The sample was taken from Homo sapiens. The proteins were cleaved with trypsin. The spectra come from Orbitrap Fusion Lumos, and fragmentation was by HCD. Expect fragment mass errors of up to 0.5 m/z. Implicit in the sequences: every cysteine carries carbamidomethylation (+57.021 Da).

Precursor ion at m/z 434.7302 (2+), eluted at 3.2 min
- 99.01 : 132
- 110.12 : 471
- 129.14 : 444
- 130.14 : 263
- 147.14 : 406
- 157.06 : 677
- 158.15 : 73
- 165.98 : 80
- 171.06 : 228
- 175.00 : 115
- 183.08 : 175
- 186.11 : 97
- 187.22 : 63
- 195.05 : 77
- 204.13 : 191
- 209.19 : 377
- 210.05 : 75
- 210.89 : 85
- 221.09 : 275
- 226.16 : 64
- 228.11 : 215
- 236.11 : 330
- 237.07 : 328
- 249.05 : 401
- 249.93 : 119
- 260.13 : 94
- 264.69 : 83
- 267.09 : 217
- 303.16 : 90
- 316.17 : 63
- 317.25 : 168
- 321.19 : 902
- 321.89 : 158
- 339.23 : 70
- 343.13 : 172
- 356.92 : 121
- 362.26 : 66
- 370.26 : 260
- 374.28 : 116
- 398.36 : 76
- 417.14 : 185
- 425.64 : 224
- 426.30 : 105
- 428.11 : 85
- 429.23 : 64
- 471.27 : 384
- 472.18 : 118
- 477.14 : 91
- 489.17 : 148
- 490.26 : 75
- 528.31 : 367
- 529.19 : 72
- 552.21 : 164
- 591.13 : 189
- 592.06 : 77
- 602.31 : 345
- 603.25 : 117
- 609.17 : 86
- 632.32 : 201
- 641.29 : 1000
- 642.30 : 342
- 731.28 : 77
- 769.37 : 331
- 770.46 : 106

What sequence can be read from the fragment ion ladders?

Converting the precursor at m/z 434.7302 (2+) to neutral mass gives 867.446 Da.

y ladder (C-terminus first), start = water + proton (19.018):
y1 147.14: +128.12 = K/Q
y2 260.13: +112.99 = L/I
y3 374.28: +114.15 = N
y4 489.17: +114.89 = D
y5 602.31: +113.14 = L/I
Going from the last y ion to the whole peptide (MH+): 266.14 = perhaps E + H (order unknown)

b series | from N-terminus | start H+ (1.007):
b2 267.09: +266.08 = perhaps E + H (order unknown)
b ion 609.17: +342.08 = perhaps R + W (order unknown)
The last b ion falls 241.27 short of MH+ minus water, which corresponds to perhaps K/Q + L/I (order unknown)

Reading, N- to C-terminus: <gap 266.08>LDNL(K/Q) (unresolved stretches are given as masses). I and L are not distinguished.

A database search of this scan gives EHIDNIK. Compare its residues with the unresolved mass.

The gap of 266.08 is EH, calculated 266.102.
Total: 867.445 Da calculated, 867.446 Da from the precursor.

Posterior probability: 0.99
Ion assignments:
  110.12 immonium H
  129.14 y1-18
  147.14 y1
  249.05 b2-18
  602.31 y5
  370.26 y6(2+)
  425.64 parent-18(2+)
  267.09 b2
  489.17 y4
  603.25 y5+i
  374.28 y3
  260.13 y2
  477.14 b4-18
  609.17 b5
  362.26 b3-18